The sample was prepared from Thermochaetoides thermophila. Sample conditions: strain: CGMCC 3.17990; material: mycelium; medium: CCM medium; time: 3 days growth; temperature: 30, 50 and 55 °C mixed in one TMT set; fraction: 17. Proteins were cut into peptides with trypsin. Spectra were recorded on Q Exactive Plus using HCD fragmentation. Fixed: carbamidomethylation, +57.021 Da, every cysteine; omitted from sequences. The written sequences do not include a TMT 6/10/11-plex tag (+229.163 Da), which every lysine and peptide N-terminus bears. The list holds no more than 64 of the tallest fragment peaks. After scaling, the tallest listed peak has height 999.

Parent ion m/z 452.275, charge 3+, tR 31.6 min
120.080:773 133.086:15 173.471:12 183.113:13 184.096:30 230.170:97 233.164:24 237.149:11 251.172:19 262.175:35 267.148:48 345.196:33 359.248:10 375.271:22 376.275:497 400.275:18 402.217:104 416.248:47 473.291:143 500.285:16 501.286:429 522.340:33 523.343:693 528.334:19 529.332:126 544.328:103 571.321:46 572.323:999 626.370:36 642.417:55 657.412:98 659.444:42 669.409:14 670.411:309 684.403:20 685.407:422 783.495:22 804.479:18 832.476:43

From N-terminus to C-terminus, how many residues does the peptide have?
A total of 8 residues.

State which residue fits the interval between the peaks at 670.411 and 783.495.
The residue mass of leucine or isoleucine (L/I) is 113.084, which matches the gap of 113.084.

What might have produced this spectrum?
DGVALFFK
Estimated confidence: 99%
Could also be: none found

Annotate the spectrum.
[(376.275, "y1"), (523.343, "y2"), (262.175, "y2++"), (670.411, "y3"), (783.495, "y4"), (345.196, "b1"), (402.217, "b2"), (501.286, "b3"), (572.323, "b4"), (685.407, "b5"), (832.476, "b6"), (359.248, "y1-NH3"), (473.291, "a3"), (544.328, "a4"), (657.412, "a5"), (804.479, "a6"), (120.080, "immonium F"), (230.170, "whole tag")]

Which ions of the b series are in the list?
b1, b2, b3, b4, b5 and b6.

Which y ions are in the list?
y1, y2, y3 and y4.

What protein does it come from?
Hsp90 chaperone protein kinase-targeting subunit (CTHT_0026190, G0S6B8, Chaetomium thermophilum), residues 321 to 328.

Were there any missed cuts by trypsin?
None were missed.